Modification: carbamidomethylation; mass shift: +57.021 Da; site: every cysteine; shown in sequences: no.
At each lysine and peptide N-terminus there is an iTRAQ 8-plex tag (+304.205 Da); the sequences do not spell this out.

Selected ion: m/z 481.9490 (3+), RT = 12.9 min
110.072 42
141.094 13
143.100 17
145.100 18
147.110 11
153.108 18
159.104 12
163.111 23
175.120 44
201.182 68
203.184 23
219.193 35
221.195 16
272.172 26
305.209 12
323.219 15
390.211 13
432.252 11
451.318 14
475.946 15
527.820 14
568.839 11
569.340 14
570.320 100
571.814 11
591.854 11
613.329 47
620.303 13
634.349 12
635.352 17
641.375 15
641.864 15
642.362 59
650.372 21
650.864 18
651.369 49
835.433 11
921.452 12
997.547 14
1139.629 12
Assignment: SKTEQSR (confidence 90%)
Modified residues: only the fixed ones | Elemental formula: C46[13C]14H106N18[15N]2O20 | Share of listed intensity explained: 12% | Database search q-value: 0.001 | From protein: Caspase (C7M84_006033, A0A3R7P4U4) | Residues: 69-75 | Taxon: Penaeus vannamei | Residues whose order the peaks leave open: S1-K2, T3-E4
Fragment annotation:
175.120 → y1
390.211 → y3
475.946 → p-H2O+++
527.820 → b4++
591.854 → b5++
620.303 → y5

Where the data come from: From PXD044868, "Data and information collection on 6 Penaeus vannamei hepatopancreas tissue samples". The sample analysed here came from Penaeus vannamei. Conditions of this sample: material: hepatopancreas; treatment: white spot syndrome virus infection; time: 12 h post infection. Digestion of the proteins employed trypsin. Run on Q Exactive HF.